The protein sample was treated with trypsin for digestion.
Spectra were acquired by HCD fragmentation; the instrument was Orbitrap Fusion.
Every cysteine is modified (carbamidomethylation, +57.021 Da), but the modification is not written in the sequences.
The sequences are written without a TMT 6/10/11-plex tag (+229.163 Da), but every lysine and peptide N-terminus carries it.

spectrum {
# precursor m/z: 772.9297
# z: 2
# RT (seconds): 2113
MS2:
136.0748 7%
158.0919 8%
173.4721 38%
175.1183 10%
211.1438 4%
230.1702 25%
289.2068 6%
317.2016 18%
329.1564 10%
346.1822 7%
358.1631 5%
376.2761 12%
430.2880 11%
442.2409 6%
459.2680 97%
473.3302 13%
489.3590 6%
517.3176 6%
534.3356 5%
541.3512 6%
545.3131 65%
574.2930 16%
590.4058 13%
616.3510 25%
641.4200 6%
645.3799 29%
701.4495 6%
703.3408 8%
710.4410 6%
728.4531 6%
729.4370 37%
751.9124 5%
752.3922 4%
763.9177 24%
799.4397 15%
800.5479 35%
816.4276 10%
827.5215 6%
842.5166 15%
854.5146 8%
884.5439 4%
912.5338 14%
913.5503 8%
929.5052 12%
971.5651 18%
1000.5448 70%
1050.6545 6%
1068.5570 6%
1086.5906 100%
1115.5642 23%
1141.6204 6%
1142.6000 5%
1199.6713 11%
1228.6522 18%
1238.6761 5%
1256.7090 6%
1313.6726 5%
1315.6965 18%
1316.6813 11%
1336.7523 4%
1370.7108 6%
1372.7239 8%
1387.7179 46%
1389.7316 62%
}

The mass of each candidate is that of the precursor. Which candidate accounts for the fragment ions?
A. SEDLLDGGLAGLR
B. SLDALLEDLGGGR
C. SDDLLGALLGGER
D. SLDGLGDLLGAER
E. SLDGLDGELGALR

B = SLDALLEDLGGGR.

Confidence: confident
Peak identities:
y1-NH3 158.09
y1 175.12
intact tag 230.17
a1 289.21
b1 317.20
y4-NH3 329.16
y4 346.18
LED internal 358.16
b2 430.29
y5-NH3 442.24
y5 459.27
a3 517.32
b3 545.31
y6 574.29
b4 616.35
y7 703.34
b5 729.44
parent-H2O²⁺ 763.92
y8 816.43
b6 842.52
y9 929.51
b7 971.57
y10 1000.54
b8 1086.59
y11 1115.56
b9 1199.67
y12 1228.65
b10-H2O 1238.68
b10 1256.71